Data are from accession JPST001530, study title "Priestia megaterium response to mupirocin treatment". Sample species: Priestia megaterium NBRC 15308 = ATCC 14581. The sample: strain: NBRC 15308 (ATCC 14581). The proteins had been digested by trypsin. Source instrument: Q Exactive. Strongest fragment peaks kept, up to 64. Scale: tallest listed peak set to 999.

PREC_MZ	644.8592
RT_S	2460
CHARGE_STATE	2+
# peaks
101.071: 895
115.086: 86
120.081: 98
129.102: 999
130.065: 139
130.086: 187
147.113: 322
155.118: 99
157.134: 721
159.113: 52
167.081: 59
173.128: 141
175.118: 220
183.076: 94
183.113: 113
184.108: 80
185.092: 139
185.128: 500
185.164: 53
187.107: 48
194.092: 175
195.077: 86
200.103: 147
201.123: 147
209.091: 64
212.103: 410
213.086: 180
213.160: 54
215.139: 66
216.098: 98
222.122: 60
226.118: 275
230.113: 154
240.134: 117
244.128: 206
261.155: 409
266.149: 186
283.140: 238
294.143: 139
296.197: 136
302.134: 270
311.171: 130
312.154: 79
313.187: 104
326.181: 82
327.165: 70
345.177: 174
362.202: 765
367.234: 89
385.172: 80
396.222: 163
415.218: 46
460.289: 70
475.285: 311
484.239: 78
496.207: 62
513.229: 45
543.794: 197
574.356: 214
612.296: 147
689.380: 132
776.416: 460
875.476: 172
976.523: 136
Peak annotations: 147.113 [y1 +K], 261.155 [y2 +N], 362.202 [y3 +T], 475.285 [y4 +I], 574.356 [y5 +V], 689.380 [y6 +D], 776.416 [y7 +S], 875.476 [y8 +V], 976.523 [y9 +T], 185.128 [b2 +LA], 313.187 [b3 +Q], 129.102 [y1-H2O], 130.086 [y1-NH3], 244.128 [y2-NH3], 345.177 [y3-NH3], 543.794 [y10-H2O++], 396.222 [b4-H2O], 157.134 [a2], 159.113 [internal-VS-CO], 173.128 [internal-TV-CO], 183.113 [internal-TV-H2O], 185.164 [internal-VI-CO], 187.107 [internal-VS], 200.103 [internal-AQ], 201.123 [internal-TV], 212.103 [internal-QT-H2O], 213.160 [internal-VI], 215.139 [internal-IT], 216.098 [internal-TN], 230.113 [internal-QT], 302.134 [internal-VSD], 415.218 [internal-SDVI], 101.071 [imm Q]
Ranking:
1. LAQTVSDVITNK: 0.99
Modifications: none; Chemical formula: C55H97N15O20; Explained intensity: 71%; Bond coverage: 10 of 11; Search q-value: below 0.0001; From protein: Arginase (rocF, A0A0B6ALF5); Residues: 78-89; Order taken from the database: L1-A2